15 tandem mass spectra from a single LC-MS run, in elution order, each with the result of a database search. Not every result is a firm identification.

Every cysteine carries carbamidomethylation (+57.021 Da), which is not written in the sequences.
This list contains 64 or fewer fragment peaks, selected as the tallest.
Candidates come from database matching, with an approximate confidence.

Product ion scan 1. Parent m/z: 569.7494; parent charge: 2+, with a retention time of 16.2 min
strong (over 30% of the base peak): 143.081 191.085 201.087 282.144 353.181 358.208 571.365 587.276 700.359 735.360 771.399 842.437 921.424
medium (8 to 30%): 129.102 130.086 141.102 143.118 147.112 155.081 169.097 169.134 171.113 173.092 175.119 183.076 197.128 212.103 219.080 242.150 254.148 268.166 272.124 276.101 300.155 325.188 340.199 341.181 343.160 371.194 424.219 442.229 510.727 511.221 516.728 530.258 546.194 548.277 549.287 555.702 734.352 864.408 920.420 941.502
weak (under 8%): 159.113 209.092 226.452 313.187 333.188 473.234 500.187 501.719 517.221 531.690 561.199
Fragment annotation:
mz,ion
175.12,y1
333.19,y3
548.28,y5
734.35,y6
920.42,y8
219.08,b2
276.10,b3
517.22,y9-18^2+
191.09,a2
Peptide candidates:
* SMGEWSQASR, probability 0.85
* anything else, probability 0.15

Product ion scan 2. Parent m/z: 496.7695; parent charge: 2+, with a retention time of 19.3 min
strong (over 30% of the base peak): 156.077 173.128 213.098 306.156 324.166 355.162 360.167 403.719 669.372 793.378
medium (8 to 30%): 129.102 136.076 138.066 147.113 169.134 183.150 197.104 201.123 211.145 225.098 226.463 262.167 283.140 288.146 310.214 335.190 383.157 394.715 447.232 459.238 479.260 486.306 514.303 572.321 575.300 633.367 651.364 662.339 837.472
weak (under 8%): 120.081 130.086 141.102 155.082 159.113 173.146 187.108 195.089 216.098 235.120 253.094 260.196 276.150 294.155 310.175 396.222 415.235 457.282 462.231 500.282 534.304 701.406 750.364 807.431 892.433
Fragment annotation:
mz,ion
156.08,y1
213.10,y2
360.17,y3
459.24,y4
572.32,y5
669.37,y6
335.19,y6^2+
403.72,y7^2+
447.23,y8^2+
187.11,b2
324.17,b3
534.30,b5
633.37,b6
138.07,y1-18
195.09,y2-18
306.16,b3-18
159.11,a2
183.15,internal PI-28
197.10,internal SH-28
211.15,internal PI
225.10,internal SH
235.12,internal HP
310.21,internal PIV
457.28,internal PIVF
514.30,internal PIVFG
120.08,F immonium
Peptide candidates:
* VSHPIVFGH, probability 0.99

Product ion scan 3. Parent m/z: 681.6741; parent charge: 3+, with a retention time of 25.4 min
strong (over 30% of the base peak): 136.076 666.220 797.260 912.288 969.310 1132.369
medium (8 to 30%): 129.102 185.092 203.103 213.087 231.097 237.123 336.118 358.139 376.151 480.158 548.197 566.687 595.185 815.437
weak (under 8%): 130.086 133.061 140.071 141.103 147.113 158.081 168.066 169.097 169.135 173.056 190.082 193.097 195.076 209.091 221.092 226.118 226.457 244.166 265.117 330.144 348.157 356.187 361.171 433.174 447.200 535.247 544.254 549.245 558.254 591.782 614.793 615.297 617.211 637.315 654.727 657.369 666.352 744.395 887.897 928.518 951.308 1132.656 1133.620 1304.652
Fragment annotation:
mz,ion
657.37,y6
744.40,y7
815.44,y8
928.52,y9
1304.65,y13
558.25,b10^2+
614.79,b11^2+
361.17,b6-18^2+
447.20,b8-18^2+
549.25,b10-18^2+
136.08,Y immonium
615.30,b11^2+ isotope
Peptide candidates:
* HTVYTHGN[+0.9840]GFIASPANTVR, probability 0.35
* anything else, probability 0.65

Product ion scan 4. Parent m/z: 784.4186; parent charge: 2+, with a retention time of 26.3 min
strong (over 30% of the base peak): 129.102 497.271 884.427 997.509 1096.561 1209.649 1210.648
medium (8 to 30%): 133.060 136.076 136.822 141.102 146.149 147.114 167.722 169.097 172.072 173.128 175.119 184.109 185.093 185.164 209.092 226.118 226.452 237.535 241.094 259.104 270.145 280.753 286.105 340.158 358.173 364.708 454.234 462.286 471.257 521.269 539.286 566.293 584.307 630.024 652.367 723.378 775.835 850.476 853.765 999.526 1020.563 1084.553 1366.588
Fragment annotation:
mz,ion
175.12,y1
884.43,y8
997.51,y9
172.07,b2
259.10,b3
358.17,b4
471.26,b5
241.09,b3-18
454.23,b5-17
Peptide candidates:
* GNSVLVITTGPHTDR picked at isotope +1, probability 0.99

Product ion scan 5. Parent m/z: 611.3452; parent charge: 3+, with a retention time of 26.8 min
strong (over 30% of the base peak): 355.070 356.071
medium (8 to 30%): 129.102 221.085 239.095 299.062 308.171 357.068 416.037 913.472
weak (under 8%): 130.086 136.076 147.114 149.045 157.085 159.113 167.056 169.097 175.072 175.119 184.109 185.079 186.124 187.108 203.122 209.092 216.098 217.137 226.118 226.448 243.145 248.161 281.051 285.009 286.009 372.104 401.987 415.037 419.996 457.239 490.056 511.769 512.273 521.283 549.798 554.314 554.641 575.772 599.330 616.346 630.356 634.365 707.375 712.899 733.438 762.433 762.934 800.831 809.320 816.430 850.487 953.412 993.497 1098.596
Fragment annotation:
mz,ion
175.12,y1
630.36,y6
816.43,y8
913.47,y9
457.24,y9^2+
1098.60,y11
549.80,y11^2+
599.33,y12^2+
712.90,y14^2+
762.43,y15^2+
308.17,b3
521.28,b5
634.37,b6
733.44,b7
512.27,y10-18^2+
616.35,b6-18
762.93,y15^2+ isotope
Peptide candidates:
* LGHVNLVGKPGEDVAAVR picked at isotope +1, probability 0.99

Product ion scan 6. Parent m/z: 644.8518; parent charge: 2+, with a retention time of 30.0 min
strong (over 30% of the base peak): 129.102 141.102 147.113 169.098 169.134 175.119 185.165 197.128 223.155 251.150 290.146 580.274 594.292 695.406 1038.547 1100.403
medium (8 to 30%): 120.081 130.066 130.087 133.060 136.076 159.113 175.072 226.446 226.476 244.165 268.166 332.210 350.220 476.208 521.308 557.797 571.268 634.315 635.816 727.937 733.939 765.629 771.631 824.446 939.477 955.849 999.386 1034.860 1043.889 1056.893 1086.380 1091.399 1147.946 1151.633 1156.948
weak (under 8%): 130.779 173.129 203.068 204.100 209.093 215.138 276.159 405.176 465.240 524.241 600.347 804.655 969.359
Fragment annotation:
mz,ion
147.11,y1
695.41,y6
824.45,y7
939.48,y8
1038.55,y9
1151.63,y10
251.15,b2
350.22,b3
465.24,b4
594.29,b5
129.10,y1-18
130.09,y1-17
332.21,b3-18
223.16,a2
Peptide candidates:
* HLVDEPQN[-17.0265]LIK, probability 0.45
* HLVDEPQ[-17.0265]NLIK, probability 0.30
* anything else, probability 0.25
Same sequence; the site is what is uncertain.

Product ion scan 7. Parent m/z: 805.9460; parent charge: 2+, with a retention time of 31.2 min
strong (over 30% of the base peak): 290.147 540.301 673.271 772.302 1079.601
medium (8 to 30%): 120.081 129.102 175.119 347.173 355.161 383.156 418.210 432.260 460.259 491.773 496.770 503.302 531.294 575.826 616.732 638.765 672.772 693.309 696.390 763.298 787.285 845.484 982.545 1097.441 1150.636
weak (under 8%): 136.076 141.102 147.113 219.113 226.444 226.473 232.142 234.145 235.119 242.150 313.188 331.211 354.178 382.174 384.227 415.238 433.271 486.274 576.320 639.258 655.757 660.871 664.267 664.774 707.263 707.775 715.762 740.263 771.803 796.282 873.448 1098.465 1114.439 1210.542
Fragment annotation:
mz,ion
175.12,y1
232.14,y2
331.21,y3
845.48,y9
982.55,y10
491.77,y10^2+
1079.60,y11
540.30,y11^2+
1150.64,y12
575.83,y12^2+
660.87,y14^2+
696.39,y15^2+
219.11,b2
290.15,b3
347.17,b4
460.26,b5
531.29,b6
432.26,a5
503.30,a6
235.12,internal PH
242.15,internal AGL
313.19,internal AAGL
120.08,F immonium
Peptide candidates:
* FAAGLAPHGSGTVLVGR picked at isotope +1, probability 0.99

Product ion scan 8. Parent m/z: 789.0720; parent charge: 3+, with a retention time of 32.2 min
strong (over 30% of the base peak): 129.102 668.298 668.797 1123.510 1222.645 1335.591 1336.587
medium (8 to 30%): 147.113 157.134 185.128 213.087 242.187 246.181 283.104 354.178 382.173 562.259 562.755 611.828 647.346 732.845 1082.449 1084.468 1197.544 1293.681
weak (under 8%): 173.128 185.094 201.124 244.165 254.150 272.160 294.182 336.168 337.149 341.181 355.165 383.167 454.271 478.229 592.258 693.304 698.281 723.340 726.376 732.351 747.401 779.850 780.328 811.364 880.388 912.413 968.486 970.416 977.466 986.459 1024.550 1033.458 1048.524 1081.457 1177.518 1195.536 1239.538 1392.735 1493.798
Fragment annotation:
mz,ion
147.11,y1
246.18,y2
726.38,y6
1024.55,y10
1222.65,y12
611.83,y12^2+
1293.68,y13
647.35,y13^2+
1392.74,y14
1493.80,y15
747.40,y15^2+
968.49,y20^2+
185.13,b2
272.16,b3
129.10,y1-18
254.15,b3-18
341.18,b4-18
157.13,a2
244.17,a3
Peptide candidates:
* ALSSAGN[+0.9840]GNVTVAPTGAGIHEVDVK, probability 0.70
* ALSSAGNGN[+0.9840]VTVAPTGAGIHEVDVK, probability 0.15
* anything else, probability 0.15
Same sequence; the site is what is uncertain.

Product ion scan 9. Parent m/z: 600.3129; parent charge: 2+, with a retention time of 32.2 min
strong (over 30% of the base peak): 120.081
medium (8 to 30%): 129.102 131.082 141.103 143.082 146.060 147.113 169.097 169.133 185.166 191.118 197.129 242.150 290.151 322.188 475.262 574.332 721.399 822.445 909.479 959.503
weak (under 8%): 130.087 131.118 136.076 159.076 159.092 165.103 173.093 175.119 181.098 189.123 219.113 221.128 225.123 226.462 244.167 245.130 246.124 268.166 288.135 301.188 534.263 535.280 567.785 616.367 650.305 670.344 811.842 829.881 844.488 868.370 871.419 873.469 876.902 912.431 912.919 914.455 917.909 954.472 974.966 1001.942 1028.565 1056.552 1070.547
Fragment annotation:
mz,ion
175.12,y1
475.26,y4
574.33,y5
721.40,y6
822.45,y7
909.48,y8
1056.55,y9
143.08,b2
290.15,b3
120.08,F immonium
Peptide candidates:
* AAFSTFVTAQR picked at isotope +1, probability 0.99

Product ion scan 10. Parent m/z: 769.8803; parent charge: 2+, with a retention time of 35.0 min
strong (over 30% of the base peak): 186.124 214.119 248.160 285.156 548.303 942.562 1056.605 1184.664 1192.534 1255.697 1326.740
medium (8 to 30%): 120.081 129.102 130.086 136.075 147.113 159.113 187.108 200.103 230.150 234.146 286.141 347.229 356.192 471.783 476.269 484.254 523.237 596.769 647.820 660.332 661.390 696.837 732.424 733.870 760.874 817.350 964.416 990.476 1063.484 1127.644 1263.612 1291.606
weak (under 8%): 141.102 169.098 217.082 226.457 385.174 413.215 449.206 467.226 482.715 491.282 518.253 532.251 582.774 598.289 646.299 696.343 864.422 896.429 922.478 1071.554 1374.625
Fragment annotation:
mz,ion
147.11,y1
990.48,y9
286.14,b3
449.21,b4
129.10,y1-18
130.09,y1-17
1374.63,b13-17
760.87,precursor-17^2+
136.08,Y immonium
Peptide candidates:
* VADYVNALSDDVEK picked at isotope +1, probability 0.45
* APNGDYSTASLQSVK picked at isotope +1, probability 0.15
* anything else, probability 0.40
More than one peptide fits the precursor and some of the fragments.

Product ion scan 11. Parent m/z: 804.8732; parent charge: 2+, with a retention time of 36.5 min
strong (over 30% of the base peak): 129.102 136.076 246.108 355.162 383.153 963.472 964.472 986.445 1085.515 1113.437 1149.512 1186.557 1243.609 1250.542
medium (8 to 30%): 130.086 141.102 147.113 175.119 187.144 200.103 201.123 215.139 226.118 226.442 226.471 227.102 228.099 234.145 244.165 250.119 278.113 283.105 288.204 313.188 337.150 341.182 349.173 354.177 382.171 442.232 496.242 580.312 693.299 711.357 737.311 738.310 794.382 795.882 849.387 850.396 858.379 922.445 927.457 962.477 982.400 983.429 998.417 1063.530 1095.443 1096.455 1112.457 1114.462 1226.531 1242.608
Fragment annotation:
mz,ion
175.12,y1
288.20,y2
580.31,y4
711.36,y5
858.38,y6
986.45,y7
1149.51,y8
1250.54,y9
246.11,b3
794.38,y6-64
922.45,y7-64
1085.52,y8-64
1186.56,y9-64
228.10,b3-18
341.18,b4-18
442.23,b5-18
795.88,precursor-18^2+
136.08,Y immonium
Peptide candidates:
* SGTLTYQM[+15.9949]MYELR, probability 0.90
* SGTLTYQMM[+15.9949]YELR, probability 0.05
Same sequence; the site is what is uncertain.

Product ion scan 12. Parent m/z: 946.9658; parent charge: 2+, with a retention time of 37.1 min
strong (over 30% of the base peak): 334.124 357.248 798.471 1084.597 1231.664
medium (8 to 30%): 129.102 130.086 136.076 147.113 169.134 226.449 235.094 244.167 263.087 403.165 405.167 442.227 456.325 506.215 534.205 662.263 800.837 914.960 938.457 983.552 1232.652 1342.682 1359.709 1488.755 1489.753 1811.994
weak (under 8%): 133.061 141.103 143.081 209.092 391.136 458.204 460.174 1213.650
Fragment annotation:
mz,ion
147.11,y1
357.25,y3
798.47,y8
983.55,y10
1084.60,y11
1231.66,y12
1359.71,y13
1488.76,y14
263.09,b2
334.12,b3
405.17,b4
534.21,b5
662.26,b6
129.10,y1-18
130.09,y1-17
1213.65,y12-18
1342.68,y13-17
235.09,a2
938.46,precursor-17^2+
143.08,internal AA
403.17,internal MAAE
442.23,internal PGSTV
1489.75,y14 isotope
Peptide candidates:
* MMAAEQFTGQPGSTVPLK, probability 0.99

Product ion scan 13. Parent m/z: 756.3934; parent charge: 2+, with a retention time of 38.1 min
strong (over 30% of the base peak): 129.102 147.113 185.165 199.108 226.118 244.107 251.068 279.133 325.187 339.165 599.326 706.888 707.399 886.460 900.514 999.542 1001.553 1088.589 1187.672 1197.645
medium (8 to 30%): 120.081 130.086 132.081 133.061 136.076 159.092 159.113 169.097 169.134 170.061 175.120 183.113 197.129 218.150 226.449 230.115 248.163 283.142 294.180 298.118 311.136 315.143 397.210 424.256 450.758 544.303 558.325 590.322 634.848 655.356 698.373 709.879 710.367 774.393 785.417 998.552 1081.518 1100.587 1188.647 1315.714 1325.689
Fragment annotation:
mz,ion
147.11,y1
218.15,y2
785.42,y8
886.46,y9
999.54,y10
1100.59,y11
1197.65,y12
599.33,y12^2+
634.85,y13^2+
1325.69,y14
244.11,b2
315.14,b3
129.10,y1-18
130.09,y1-17
590.32,y12-18^2+
226.12,internal GAP
159.09,W immonium
Peptide candidates:
* WGAPTITND[-18.0106]GVSIAK, probability 0.60
* WGAPTITNDGVS[-18.0106]IAK, probability 0.25
* anything else, probability 0.15
Same sequence; the site is what is uncertain.

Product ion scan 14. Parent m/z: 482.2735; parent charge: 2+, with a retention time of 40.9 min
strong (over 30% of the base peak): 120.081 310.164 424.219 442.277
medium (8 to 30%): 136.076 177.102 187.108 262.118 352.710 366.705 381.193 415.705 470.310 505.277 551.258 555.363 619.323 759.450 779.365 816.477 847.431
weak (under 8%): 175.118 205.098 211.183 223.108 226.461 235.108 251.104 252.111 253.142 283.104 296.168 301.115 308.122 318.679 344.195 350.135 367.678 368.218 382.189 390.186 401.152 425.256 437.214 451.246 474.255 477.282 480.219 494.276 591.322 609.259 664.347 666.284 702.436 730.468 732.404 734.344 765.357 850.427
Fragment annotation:
mz,ion
175.12,y1
442.28,y4
555.36,y5
702.44,y6
759.45,y7
816.48,y8
205.10,b2
262.12,b3
619.32,b6
425.26,y4-17
177.10,a2
120.08,F immonium
Peptide candidates:
* FGGFIPGIR, probability 0.99

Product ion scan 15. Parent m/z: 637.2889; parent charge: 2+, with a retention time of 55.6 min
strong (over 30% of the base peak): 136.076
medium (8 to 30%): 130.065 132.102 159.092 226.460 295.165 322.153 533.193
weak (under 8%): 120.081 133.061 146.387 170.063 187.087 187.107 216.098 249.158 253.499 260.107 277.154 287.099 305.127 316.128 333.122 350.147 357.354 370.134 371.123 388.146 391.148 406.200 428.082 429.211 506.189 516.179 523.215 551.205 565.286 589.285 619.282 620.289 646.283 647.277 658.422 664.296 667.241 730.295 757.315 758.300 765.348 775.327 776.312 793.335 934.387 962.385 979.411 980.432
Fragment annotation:
mz,ion
132.10,y1
295.17,y2
287.10,b3
388.15,b4
551.21,b5
664.30,b6
793.34,b7
979.41,b8
277.15,y2-18
370.13,b4-18
371.12,b4-17
646.28,b6-18
775.33,b7-18
776.31,b7-17
962.39,b8-17
523.22,a5
216.10,internal NT
316.13,internal EW
322.15,internal WY-28
350.15,internal WY
406.20,internal YLE
429.21,internal LEW
136.08,Y immonium
159.09,W immonium
Peptide candidates:
* DGNTYLEWYL, probability 0.99

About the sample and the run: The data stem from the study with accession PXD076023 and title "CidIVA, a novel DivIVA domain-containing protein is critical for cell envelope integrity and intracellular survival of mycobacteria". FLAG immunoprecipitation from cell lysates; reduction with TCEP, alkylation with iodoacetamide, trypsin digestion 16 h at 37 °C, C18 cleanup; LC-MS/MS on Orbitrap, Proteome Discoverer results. Sample details: organism: Mycobacterium smegmatis; material: cell lysate immunoprecipitate; treatment: anti-FLAG pull-down; time: 12 h growth. For digestion, trypsin was used. Acquired on orbitrap with HCD.